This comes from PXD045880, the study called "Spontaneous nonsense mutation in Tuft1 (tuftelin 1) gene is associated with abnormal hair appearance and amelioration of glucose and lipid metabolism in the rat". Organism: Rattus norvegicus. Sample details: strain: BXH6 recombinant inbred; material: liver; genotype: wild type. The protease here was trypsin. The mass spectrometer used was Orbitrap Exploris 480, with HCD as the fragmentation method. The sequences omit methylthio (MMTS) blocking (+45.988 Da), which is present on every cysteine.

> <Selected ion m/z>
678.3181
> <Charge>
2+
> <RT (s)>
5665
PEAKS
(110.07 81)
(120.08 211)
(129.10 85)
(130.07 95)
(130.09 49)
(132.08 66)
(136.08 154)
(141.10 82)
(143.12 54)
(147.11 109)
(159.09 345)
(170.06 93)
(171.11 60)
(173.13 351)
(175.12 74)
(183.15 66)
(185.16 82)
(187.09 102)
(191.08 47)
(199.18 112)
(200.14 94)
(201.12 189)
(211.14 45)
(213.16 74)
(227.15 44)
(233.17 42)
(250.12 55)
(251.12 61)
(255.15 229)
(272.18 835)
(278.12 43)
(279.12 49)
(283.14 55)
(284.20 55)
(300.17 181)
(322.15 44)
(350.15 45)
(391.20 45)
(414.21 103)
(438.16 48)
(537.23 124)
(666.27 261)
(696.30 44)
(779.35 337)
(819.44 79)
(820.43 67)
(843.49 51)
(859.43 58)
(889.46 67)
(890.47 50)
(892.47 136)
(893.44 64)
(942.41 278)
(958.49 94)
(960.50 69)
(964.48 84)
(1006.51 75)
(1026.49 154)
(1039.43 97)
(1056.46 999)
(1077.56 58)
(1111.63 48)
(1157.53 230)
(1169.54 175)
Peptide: WINYLEVNCR
How sure: 99%
Modifications: only the fixed ones | Elemental formula: C60H90N16O16S2 | Monoisotopic mass: 1354.6162 Da | Precursor error: +4.0 ppm | Backbone bonds with an ion: 8 of 9 | Protein match: Long-chain-fatty-acid--CoA ligase 4 (Acsl4, O35547) | Organism: Rattus norvegicus | Order not fixed by the main ion series: N8-C9
Interpreted peaks: {"Imm-Y": 136.08, "Imm-W": 159.09, "y1+": 175.12, "int. NY-CO": 250.12, "a2+": 272.18, "int. NY": 278.12, "b2+": 300.17, "b3+": 414.21, "y3+": 438.16, "y4+": 537.23, "y5+": 666.27, "y6+": 779.35, "y7+": 942.41, "y8-NH3+": 1039.43, "y8+": 1056.46, "y9+": 1169.54}